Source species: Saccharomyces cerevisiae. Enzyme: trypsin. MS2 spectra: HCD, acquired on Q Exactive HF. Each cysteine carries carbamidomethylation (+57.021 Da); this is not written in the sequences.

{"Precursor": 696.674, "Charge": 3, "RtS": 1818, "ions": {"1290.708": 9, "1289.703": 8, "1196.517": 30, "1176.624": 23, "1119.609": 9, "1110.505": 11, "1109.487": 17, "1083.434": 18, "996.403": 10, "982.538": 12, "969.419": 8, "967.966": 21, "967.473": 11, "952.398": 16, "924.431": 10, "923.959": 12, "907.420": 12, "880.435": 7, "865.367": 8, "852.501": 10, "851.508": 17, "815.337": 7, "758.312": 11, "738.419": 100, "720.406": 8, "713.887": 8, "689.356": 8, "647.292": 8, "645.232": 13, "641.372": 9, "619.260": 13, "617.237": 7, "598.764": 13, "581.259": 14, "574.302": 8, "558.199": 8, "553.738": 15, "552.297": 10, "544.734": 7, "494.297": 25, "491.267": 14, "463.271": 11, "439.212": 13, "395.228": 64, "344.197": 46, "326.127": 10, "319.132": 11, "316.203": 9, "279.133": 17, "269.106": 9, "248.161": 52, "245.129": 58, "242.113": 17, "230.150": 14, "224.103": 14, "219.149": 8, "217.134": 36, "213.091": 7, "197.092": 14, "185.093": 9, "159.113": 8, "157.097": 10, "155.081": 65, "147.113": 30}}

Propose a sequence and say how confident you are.
1. GPSSDSMHLGHMIPFVFTK (prob. 99%)

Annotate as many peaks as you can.
y1 147.113
b2 155.081
int(PS-28) 157.097
int(PS) 185.093
int(PF-28) 217.134
b3-18 224.103
y2-18 230.150
b3 242.113
int(PF) 245.129
y2 248.161
int(MH) 269.106
int(GHM) 326.127
int(PFV) 344.197
y3 395.228
int(MHLG) 439.212
int(PFVF) 491.267
y4 494.297
b11-18(2+) 544.734
b11(2+) 553.738
b12(2+) 619.260
y5 641.372
y12(2+) 713.887
y6-18 720.406
y6 738.419
y7 851.508
y15(2+) 880.435
y16(2+) 923.959
y17(2+) 967.473
y17(2+) M+1 967.966
b10 969.419
y8 982.538
y9 1119.609
y10 1176.624
y11 1289.703
y11 M+1 1290.708

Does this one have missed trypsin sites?
No missed cleavages.

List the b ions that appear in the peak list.
b2, b3, b10, b11 and b12.